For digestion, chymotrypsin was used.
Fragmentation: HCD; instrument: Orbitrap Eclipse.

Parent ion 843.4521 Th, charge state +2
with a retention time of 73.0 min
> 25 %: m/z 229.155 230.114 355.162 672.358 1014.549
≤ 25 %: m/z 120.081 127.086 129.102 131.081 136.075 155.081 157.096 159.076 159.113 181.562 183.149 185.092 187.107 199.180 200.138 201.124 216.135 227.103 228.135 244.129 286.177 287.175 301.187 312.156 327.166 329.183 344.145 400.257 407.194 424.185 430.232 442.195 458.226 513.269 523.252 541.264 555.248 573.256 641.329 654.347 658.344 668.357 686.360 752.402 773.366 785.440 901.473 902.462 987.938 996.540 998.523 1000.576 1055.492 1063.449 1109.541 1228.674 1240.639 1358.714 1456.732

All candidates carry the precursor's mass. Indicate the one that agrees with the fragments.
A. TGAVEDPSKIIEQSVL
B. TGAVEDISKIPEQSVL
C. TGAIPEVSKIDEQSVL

Candidate B, TGAVEDISKIPEQSVL.

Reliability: confident
Fragment matches: a2 at 131.081 | b2 at 159.076 | int GAV at 228.135 | b3 at 230.114 | a4 at 301.187 | b4 at 329.183 | int VED at 344.145 | int PEQ at 355.162 | a5 at 430.232 | int PEQS at 442.195 | b5 at 458.226 | int PEQSV at 541.264 | b6-H2O at 555.248 | b6 at 573.256 | y6-H2O at 654.347 | y6 at 672.358 | b8 at 773.366 | y7 at 785.440 | b9 at 901.473 | b10-H2O at 996.540 | y9 at 1000.576 | b10 at 1014.549 | y11 at 1228.674 | b12 at 1240.639